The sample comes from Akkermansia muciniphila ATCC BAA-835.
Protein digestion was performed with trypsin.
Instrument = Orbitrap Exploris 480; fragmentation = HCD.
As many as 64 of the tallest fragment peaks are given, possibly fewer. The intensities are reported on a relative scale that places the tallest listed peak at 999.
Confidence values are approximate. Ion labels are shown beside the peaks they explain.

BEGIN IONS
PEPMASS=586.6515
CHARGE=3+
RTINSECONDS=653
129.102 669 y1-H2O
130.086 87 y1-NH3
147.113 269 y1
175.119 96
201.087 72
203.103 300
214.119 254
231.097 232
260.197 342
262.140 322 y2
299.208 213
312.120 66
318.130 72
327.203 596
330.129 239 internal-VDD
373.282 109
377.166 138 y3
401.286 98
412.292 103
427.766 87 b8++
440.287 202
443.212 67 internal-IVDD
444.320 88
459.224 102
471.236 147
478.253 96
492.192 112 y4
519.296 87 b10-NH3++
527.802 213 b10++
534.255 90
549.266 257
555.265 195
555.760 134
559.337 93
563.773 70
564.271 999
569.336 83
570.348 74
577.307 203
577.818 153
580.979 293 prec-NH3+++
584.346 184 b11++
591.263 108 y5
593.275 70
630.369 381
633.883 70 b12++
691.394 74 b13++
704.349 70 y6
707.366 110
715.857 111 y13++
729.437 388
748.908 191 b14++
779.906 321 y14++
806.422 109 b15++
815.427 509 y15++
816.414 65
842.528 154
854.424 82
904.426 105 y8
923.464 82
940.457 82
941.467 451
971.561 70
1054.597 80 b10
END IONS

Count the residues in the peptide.
Length: 16 residues.

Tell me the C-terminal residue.
Lysine (K)

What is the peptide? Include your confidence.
{"KAKGRVVDAEIVDDDK": "very strong, 99%"}

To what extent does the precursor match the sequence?
From the calculated m/z, 586.6513, an error of +0.4 ppm follows.

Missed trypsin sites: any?
Yes: after K1, K3 and R5 (3 in all).

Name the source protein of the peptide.
Chaperone protein DnaK (dnaK, B2UKV6), residues 627 to 642.